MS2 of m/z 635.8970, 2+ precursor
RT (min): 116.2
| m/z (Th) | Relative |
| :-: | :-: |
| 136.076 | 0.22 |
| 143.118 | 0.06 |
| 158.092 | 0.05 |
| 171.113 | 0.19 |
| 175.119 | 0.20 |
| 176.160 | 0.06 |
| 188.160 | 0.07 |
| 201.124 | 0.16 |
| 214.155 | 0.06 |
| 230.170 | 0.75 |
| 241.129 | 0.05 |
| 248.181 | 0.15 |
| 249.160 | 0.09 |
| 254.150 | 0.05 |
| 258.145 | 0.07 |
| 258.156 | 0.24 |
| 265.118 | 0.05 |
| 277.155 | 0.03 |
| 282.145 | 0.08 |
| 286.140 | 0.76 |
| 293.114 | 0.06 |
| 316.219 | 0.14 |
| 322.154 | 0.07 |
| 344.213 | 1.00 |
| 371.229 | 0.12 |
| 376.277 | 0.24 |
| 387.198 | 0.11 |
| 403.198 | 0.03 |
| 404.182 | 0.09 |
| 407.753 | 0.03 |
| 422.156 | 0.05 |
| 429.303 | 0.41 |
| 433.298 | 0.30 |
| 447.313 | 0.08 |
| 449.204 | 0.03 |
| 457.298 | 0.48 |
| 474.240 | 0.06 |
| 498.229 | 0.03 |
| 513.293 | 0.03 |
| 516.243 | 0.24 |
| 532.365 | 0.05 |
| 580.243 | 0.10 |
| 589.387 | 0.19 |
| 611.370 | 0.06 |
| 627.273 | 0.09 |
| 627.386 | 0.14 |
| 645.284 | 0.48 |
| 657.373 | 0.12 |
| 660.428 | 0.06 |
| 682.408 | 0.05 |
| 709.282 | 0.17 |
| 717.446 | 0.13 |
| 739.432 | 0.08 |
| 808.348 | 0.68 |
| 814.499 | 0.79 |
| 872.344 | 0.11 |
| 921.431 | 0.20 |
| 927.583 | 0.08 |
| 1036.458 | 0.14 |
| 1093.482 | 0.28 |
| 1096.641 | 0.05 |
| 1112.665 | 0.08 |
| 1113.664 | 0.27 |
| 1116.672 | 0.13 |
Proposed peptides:
#1 [TMT6plex]-NLPGAGVGK[TMT6plex] (0.99)
Mods: a TMT 6/10/11-plex tag on the N-terminus and a TMT 6/10/11-plex tag on K9
Theoretical neutral mass: 1269.7811 Da
Mass error: -1.3 ppm
Explained intensity: 43%
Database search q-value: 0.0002
Source protein: Transforming acidic coiled-coil-containing protein 2 (TACC2, O95359)
Neutral mass: 1269.779 Da
Stretches of unproven order: none
Fragment ions:
  376.28 y1
  433.30 y2
  532.37 y3
  589.39 y4
  660.43 y5
  717.45 y6
  814.50 y7
  407.75 y7++
  927.58 y8
  344.21 b1
  457.30 b2
  611.37 b4
  682.41 b5
  739.43 b6
  316.22 a1
  429.30 a2
  627.39 p-NH3++
  230.17 tag ion

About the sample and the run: Material from Homo sapiens was analysed. Sample details: material: lung tissue; clinical group: never-smoker lung adenocarcinoma without EGFR or ALK alteration; extract: tryptic peptides, high-pH reversed-phase fraction, global proteome; fraction: 13. Enzyme used for proteolysis: trypsin. Instrument: Q Exactive, HCD.